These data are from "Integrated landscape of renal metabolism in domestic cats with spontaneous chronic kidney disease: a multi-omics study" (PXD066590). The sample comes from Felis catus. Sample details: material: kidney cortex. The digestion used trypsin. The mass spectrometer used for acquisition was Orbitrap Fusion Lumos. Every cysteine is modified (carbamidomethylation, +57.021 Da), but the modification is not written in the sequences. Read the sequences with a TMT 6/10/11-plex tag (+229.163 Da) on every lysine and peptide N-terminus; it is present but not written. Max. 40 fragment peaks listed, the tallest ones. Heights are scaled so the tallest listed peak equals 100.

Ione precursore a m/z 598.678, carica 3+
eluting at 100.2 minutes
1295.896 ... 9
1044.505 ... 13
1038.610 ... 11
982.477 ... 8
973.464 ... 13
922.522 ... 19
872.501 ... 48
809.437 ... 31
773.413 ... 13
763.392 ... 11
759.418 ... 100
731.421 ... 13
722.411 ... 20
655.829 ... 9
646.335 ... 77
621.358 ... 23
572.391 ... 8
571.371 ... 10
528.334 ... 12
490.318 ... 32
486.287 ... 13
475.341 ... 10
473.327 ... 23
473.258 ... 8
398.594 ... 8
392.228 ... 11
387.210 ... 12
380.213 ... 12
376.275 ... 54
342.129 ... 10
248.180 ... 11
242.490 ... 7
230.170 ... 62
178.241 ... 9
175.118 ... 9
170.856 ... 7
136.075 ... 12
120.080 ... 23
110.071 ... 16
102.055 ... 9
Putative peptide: QSSNILISTMNK
Estimated confidence: 0.99
Explained intensity: 59%
Bonds covered: 8 of 11
Protein: Dynactin subunit 1 (DCTN1, A0ABI7YC85)
Matched peaks:
230.170 cleaved tag
376.275 y1+
490.318 y2+
621.358 y3+
646.335 b4+
722.411 y4+
731.421 a5+
759.418 b5+
809.437 y5+
872.501 b6+
922.522 y6+